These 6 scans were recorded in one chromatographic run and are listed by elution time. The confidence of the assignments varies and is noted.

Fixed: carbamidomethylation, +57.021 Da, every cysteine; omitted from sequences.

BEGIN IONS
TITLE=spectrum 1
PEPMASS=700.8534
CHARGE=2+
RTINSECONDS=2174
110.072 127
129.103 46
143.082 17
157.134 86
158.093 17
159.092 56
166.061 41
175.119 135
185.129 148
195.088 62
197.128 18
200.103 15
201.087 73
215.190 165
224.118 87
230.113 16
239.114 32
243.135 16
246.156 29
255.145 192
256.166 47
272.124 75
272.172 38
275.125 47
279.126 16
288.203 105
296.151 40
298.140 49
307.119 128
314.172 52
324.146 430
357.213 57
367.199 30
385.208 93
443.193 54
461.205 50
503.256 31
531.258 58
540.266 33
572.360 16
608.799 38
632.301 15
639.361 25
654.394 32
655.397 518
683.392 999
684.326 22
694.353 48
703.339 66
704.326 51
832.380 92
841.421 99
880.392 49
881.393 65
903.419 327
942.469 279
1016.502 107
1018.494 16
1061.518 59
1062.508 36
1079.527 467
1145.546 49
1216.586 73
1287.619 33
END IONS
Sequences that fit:
#1 IAAEIAQ[+0.9840]AEEQAR (prob. 98%)
Modifications: deamidation on Q7; Precursor mass error: -1.5 ppm; Explained intensity: 25%; Bonds covered: 11 of 12; Stretches of unproven order: E10-Q11
Labelled peaks:
903.419 y8
185.129 b2
175.119 y1
1016.502 y9
385.208 b4
832.380 y7
157.134 a2
272.124 internal AAE
1216.586 y11
703.339 y6
357.213 a4
314.172 internal AEI
1145.546 y10
256.166 b3
608.799 y11^2
1287.619 y12
503.256 y4
367.199 b4-18
246.156 y2
158.093 y1-17
632.301 y5

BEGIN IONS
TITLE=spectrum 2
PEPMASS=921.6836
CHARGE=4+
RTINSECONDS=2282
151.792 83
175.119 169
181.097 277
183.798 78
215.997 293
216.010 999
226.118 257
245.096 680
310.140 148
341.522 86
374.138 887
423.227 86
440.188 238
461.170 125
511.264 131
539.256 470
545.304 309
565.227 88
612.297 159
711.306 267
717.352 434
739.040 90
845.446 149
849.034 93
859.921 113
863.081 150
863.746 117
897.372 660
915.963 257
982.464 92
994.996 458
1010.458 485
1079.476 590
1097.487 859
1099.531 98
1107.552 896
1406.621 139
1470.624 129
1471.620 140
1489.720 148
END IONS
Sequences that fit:
#1 TSNHVGN[+0.9840]GEISPM[+15.9949]EPQGTLDITQQDTAKGDQLER (prob. 85%)
Modifications: deamidation on N7 and oxidation on M13; Precursor mass error: +1.0 ppm; Explained intensity: 79%; Bonds covered: 14 of 33; Stretches of unproven order: T1-H4, G6-N7, G8-E9, P12-E14, P15-Q16, G17-T18, L19-I21, T22-A27, G29-D30, Q31-E33
Labelled peaks:
1107.552 y20^2
374.138 internal PM[+15.9949]E
1097.487 b11
245.096 internal PM[+15.9949]
897.372 b9
1079.476 b11-18
1010.458 b10
539.256 b5
994.996 y18^2
717.352 y6
545.304 y4
711.306 b7
915.963 y16^2
226.118 internal PQ
440.188 b4
175.119 y1
612.297 internal PQGTLD
863.081 y23^3
845.446 y7
1489.720 y13
1471.620 b14 M+1
1406.621 b14-64
511.264 a5
1470.624 b14
461.170 internal SPM[+15.9949]E
982.464 a10
423.227 y7^2

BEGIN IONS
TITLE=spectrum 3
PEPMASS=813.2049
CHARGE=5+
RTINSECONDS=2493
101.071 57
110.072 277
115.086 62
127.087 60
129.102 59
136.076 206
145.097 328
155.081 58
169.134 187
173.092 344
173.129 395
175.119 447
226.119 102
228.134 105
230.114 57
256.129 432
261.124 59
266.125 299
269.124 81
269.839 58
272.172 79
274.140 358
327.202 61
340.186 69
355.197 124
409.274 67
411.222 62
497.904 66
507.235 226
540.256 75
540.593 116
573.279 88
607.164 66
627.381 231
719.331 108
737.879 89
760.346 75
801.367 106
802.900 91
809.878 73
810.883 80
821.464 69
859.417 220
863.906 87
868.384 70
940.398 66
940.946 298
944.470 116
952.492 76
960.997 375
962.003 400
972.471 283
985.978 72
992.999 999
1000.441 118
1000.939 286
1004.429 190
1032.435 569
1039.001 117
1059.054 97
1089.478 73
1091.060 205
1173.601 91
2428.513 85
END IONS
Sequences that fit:
#1 HQGTVTEDKNNASHVVYPVPGNLEEEEWVRPVM[+15.9949]KR picked at isotope +1 (prob. 65%)
#2 HQGTVTEDKNNASHVVYPVPGNLEEEEW[+15.9949]VRPVMKR picked at isotope +1 (prob. 20%)
Same sequence; the site is what is uncertain.
Labelled peaks, assuming the first:
992.999 y16^2
175.119 y1
960.997 y16-64^2
266.125 b2
940.946 b17^2
110.072 H immonium
507.235 b14^3
859.417 b16^2
136.076 Y immonium
1091.060 y18^2
1039.001 b19^2
540.593 b15^3 M+1
944.470 y15^2
801.367 b15-17^2
1059.054 y18-64^2
737.879 y11^2
573.279 b16^3
269.124 internal PGN
540.256 b15^3
760.346 b14^2
809.878 b15^2
868.384 b8
101.071 Q immonium

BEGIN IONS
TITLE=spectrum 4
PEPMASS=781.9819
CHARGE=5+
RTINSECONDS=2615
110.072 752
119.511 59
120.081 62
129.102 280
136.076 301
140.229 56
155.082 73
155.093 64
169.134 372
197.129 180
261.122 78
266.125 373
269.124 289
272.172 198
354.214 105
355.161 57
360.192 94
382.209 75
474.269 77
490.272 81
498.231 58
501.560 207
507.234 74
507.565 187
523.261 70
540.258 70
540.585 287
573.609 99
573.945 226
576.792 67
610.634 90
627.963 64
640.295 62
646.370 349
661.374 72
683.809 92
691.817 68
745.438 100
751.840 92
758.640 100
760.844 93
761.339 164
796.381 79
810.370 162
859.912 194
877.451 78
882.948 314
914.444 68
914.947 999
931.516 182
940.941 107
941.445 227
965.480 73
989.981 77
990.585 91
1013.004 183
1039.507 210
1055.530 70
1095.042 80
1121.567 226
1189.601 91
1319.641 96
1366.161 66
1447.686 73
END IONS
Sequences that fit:
#1 HQGTVTEDKN[+0.9840]NASHVVYPVPGNLEEEEWVRPVM[+15.9949]K (prob. 45%)
#2 HQGTVTEDKNN[+0.9840]ASHVVYPVPGNLEEEEWVRPVM[+15.9949]K (prob. 35%)
Same sequence; the site is what is uncertain.
Labelled peaks, assuming the first:
914.947 y15^2
110.072 H immonium
266.125 b2
169.134 internal PV-28
646.370 y5
882.948 y15-64^2
136.076 Y immonium
269.124 internal PGN
540.585 b15^3
129.102 y1-18
941.445 b17^2
1039.507 b19^2
859.912 b16^2
507.565 b14^3
1013.004 y17^2
931.516 y7
197.129 internal PV
761.339 b14^2 M+1
810.370 b15^2
745.438 y6
573.609 b16^3
360.192 internal VYP
760.844 b14^2
683.809 b13-17^2
751.840 b14-18^2
1189.601 y9
490.272 y4
261.122 internal YP
989.981 b18^2
382.209 internal PGNL
155.082 internal PG
1447.686 y11
523.261 b5
627.963 b17^3
640.295 internal PGNLEE

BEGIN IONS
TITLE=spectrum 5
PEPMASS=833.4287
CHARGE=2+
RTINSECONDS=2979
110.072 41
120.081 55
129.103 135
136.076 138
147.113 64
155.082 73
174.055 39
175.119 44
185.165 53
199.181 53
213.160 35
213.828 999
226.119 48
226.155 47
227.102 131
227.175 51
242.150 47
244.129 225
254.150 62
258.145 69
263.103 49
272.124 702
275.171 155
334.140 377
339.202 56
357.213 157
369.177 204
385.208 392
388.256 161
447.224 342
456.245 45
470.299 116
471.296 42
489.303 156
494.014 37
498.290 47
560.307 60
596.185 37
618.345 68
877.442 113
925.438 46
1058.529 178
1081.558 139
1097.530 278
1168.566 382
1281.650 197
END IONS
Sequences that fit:
#1 N[+0.9840]GVIIAGYCVEGTLAK (prob. 95%)
Modifications: deamidation on N1; Precursor mass error: -0.9 ppm; Explained intensity: 50%; Bonds covered: 8 of 15; Stretches of unproven order: N1-V3, G7-Y8, C9-V10, G12-A15
Labelled peaks:
272.124 b3
385.208 b4
1168.566 y11
1097.530 y10
244.129 a3
1281.650 y12
357.213 a4
489.303 y5
136.076 Y immonium
129.103 y1-18
470.299 a5
877.442 y8
618.345 y6
147.113 y1
185.165 internal VI-28
199.181 internal II-28
227.175 internal II
242.150 internal IAG
498.290 b5
471.296 y5-18
213.160 internal VI

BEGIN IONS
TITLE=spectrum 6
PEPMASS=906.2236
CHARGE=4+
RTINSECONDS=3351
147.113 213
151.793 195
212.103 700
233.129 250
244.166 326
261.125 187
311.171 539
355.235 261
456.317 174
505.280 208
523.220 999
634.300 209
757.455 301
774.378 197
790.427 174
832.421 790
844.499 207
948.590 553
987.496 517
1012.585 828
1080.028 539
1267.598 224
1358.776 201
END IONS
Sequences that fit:
#1 RQGPPHINHDDPSLVPNVPYFDLPAGLM[+15.9949]APLVK picked at isotope +1 (prob. 60%)
Labelled peaks:
523.220 internal PYFD
1012.585 y10
832.421 b15^2
948.590 y10-64
311.171 internal VPN
987.496 b18^2
1267.598 b11
147.113 y1
634.300 b11^2
844.499 y8
774.378 b14-17^2
456.317 y4

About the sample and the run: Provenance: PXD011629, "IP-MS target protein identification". Sample details: material: SDS-PAGE gel band of immunoprecipitate; treatment: immunoprecipitation with monoclonal antibody; extract: antibody pull-down, in-gel digest. Enzyme used for proteolysis: trypsin. For these spectra the fragmentation method was HCD.